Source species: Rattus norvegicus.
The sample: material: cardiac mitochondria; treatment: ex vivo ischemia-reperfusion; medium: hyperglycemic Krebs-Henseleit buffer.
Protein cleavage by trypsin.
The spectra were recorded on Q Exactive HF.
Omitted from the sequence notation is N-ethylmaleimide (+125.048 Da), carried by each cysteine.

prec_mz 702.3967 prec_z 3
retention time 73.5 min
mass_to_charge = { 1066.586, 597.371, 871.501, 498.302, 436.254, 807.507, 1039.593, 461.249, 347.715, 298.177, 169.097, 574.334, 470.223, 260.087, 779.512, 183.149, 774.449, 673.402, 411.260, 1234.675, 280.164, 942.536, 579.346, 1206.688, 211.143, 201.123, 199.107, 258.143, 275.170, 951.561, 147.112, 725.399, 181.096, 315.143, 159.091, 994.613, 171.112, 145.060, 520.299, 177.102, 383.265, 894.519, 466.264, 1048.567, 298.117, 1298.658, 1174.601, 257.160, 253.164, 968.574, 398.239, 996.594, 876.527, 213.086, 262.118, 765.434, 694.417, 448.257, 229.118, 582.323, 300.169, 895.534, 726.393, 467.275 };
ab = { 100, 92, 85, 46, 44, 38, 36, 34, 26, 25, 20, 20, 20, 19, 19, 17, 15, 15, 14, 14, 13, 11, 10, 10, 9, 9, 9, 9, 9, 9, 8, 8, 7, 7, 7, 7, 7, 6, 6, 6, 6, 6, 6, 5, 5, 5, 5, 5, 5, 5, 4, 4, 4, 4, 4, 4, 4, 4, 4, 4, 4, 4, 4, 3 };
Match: LRLDVPISGDPAPTVIWQK, probability 0.99
Precursor mass error: +0.1 ppm
Intensity explained: 93%
Taxon: Rattus norvegicus
Fragment ions: y1 +K (147.112), y2 +Q (275.170), y3 +W (461.249), y4 +I (574.334), y5 +V (673.402), y6 +T (774.449), y7 +P (871.501), y7++ (436.254), y8 +A (942.536), y9 +P (1039.593), y9++ (520.299), b4 (498.302), b5 +V (597.371), b6 +P (694.417), b6++ (347.715), b7 +I (807.507), b9 +SG (951.561), b10 +D (1066.586), b11++ +P (582.323), b12 +A (1234.675), y2-H2O (257.160), y2-NH3 (258.143), b2-NH3 (253.164), b8-H2O (876.527), b9-H2O++ (467.275), b10-H2O (1048.567), a7 (779.512), a12 (1206.688), int SG (145.060), int PA (169.097), int PT-CO (171.112), int PT-H2O (181.096), int PI-CO (183.149), int PT (199.107), int IS (201.123), int PI (211.143), int DP (213.086), int LD (229.118), int SGD (260.087), int PIS-H2O (280.164), int PIS (298.177), int IW (300.169), int WQ (315.143), int PTVI (411.260), int PAPTV (466.264), int PISGD (470.223), int PAPTVI (579.346), int PTVIWQ (725.399), Imm-W (159.091)